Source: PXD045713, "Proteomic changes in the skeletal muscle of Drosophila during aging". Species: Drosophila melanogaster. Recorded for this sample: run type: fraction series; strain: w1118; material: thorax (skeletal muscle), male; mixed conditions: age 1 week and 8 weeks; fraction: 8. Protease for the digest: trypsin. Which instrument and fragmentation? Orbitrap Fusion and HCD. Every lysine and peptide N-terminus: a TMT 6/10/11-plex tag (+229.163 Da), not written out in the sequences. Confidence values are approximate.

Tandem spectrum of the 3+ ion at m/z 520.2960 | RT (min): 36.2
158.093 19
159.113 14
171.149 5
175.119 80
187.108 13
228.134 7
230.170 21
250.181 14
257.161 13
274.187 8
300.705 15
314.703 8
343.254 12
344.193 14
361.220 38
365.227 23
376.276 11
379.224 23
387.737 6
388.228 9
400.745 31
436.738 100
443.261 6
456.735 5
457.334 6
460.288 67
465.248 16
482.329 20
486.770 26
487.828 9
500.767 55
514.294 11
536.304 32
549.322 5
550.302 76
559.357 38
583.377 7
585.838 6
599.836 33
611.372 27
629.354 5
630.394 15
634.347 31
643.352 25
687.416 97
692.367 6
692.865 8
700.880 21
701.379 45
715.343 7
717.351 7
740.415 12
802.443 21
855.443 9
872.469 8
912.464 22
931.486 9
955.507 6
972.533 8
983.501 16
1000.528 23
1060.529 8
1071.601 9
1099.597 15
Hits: {"LREEDGAVVSVR": "99%"}
Molecular formula: C63[13C]4H116N19[15N]O22
Theoretical neutral mass: 1557.8678 Da
Intensity explained: 78%
Bond coverage: 11 of 11
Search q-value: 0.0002
Source protein: Phosphoribosylformylglycinamidine synthase (Pfas, P35421)
Organism: Drosophila melanogaster
Precursor neutral mass: 1557.866 Da
Fragment annotation: [(436.738, "b5²⁺"), (687.416, "y7"), (175.119, "y1"), (550.302, "b8²⁺"), (460.288, "y4"), (500.767, "b7²⁺"), (559.357, "y5"), (361.220, "y3"), (599.836, "b9²⁺"), (634.347, "b10-H2O²⁺"), (611.372, "b3-NH3"), (643.352, "b10²⁺"), (379.224, "b4²⁺"), (1000.528, "b7"), (912.464, "b6-NH3"), (802.443, "y8"), (230.170, "whole tag"), (482.329, "b2-NH3"), (158.093, "y1-NH3"), (465.248, "b6²⁺"), (983.501, "b7-NH3"), (1099.597, "b8"), (630.394, "y6"), (159.113, "internal-VS-CO"), (250.181, "b2²⁺"), (344.193, "y3-NH3"), (257.161, "y2-NH3"), (187.108, "internal-VS"), (343.254, "b1"), (740.415, "b4-NH3"), (514.294, "parent-H2O³⁺"), (931.486, "y9"), (1071.601, "a8"), (855.443, "b5-NH3"), (1060.529, "y10"), (972.533, "a7"), (872.469, "b5"), (314.703, "b3²⁺"), (274.187, "y2"), (228.134, "internal-GAV"), (443.261, "y4-NH3"), (456.735, "b6-NH3²⁺")]